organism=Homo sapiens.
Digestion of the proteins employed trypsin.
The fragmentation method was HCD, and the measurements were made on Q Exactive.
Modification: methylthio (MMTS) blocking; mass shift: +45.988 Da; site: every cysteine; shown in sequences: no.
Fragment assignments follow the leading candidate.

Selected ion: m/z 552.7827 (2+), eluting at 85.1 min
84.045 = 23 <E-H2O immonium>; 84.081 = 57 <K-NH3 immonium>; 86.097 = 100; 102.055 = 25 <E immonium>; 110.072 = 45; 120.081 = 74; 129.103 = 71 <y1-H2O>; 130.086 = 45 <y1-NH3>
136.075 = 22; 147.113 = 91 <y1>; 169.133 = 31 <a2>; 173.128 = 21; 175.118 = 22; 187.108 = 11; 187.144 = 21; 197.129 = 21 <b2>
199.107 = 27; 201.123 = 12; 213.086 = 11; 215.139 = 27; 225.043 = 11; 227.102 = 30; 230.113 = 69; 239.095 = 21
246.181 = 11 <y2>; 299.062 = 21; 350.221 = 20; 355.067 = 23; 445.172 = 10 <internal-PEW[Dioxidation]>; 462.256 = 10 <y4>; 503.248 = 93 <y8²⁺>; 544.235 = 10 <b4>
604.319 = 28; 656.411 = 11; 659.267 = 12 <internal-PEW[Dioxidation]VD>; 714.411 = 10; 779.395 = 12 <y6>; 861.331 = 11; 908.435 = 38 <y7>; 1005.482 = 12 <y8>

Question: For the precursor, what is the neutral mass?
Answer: Evaluating 2 × (m/z − 1.00728) gives 1103.551 Da.

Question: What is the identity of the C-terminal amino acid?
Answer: Lysine, written K.

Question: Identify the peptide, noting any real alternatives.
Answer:
- VPEW[Dioxidation]VDTVK | 90%

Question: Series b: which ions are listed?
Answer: b2 and b4.

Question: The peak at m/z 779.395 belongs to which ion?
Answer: m/z 779.395 is due to y6, that is, the last 6 residues (WVDTVK), charge 1+.